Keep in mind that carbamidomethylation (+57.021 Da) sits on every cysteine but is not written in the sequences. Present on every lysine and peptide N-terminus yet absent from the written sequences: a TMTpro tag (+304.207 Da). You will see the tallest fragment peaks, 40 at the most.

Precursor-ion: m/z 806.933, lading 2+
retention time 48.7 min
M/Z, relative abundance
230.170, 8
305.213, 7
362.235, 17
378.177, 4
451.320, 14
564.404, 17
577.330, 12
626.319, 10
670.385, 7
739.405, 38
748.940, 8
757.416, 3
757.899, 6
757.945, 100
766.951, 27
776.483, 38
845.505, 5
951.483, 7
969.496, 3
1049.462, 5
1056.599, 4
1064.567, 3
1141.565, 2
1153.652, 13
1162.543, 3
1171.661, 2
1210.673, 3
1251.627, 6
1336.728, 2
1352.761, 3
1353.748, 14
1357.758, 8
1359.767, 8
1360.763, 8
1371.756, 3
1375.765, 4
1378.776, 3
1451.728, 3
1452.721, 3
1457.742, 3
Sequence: GPPNS[Phospho]PDLK (prob. 99%)
Modified residues: phosphorylation on S5
Elemental formula: C56[13C]14H116N13[15N]4O23P
Protein match: Rho guanine nucleotide exchange factor 18 (ARHGEF18, Q6ZSZ5)
Organism: Homo sapiens
Fragment ions: 757.945 = p-H3PO4++; 739.405 = b_5-H3PO4+; 776.483 = y_4+; 564.404 = y_2+; 362.235 = b_1+; 451.320 = y_1+; 1153.652 = y_8-H3PO4+; 577.330 = y_8-H3PO4++; 626.319 = y_8++; 305.213 = intact tag; 670.385 = b_4+; 951.483 = b_7-H3PO4+; 1251.627 = y_8+; 1049.462 = b_7+; 845.505 = y_5-H3PO4+; 1056.599 = y_7-H3PO4+; 1064.567 = b_8-H3PO4+; 1162.543 = b_8+

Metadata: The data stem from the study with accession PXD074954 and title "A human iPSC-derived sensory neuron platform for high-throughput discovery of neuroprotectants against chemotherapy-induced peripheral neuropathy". Source species: Homo sapiens. The sample: run type: fraction series; extract: Fe-NTA phosphopeptide enrichment; fraction: 6. The proteins were cleaved with trypsin. The peptide ions were fragmented by HCD; the mass spectrometer was Orbitrap Ascend.